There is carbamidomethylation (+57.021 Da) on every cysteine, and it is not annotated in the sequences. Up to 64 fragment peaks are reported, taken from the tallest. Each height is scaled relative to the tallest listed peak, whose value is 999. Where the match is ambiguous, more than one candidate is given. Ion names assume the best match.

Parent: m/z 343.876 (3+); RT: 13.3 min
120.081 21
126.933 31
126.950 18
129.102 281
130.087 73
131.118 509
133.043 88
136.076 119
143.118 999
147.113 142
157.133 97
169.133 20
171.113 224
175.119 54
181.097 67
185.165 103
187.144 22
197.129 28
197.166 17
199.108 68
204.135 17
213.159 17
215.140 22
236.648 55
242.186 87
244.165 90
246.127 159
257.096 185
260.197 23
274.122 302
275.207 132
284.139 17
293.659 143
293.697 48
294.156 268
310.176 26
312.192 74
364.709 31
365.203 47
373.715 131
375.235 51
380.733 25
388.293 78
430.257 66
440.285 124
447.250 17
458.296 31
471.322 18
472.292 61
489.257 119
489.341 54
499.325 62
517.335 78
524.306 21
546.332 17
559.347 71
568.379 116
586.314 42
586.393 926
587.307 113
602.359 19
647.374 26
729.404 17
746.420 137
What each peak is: 143.12: a2 | 586.39: y5 | 274.12: int LC | 129.10: y1-H2O | 171.11: b2 | 246.13: int LC-CO | 147.11: y1 | 746.42: y6 | 275.21: y2 | 373.72: y6++ | 440.29: int PTIK | 568.38: y5-H2O | 185.17: int VL-CO | 133.04: imm. C(cam) | 242.19: int IK | 388.29: y3 | 312.19: int PTI | 130.09: y1-NH3 | 199.11: int PT | 181.10: int PT-H2O | 430.26: y7++ | 489.34: y4 | 293.70: y5++ | 365.20: y6-NH3++ | 364.71: y6-H2O++ | 197.13: int TI-H2O | 187.14: int TI-CO | 215.14: int TI | 729.40: y6-NH3 | 213.16: int VL
Match: AVLCPTIKK [99%]
Modifications: only the fixed ones
Formula: C46H84N12O12S
Explained intensity: 65%
Backbone bonds with an ion: 7 of 8
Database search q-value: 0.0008
Protein's organism: Stylophora pistillata
Neutral mass: 1028.606 Da
Stretches of unproven order: A1-V2

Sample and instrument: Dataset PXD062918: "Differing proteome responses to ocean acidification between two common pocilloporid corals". Species sampled: Stylophora pistillata. The study asks how two pocilloporid corals, Stylophora pistillata and Pocillopora damicornis, adjust their proteomes to ocean acidification. Colonies were kept for about two months in seawater at control (~480 ppm), moderate (~940 ppm) or high (~2800 ppm) pCO2, and whole-body tissue was analysed by label-free quantitative proteomics with three or more replicates per species and treatment. Enzyme used for proteolysis: trypsin. Fragmentation type: HCD.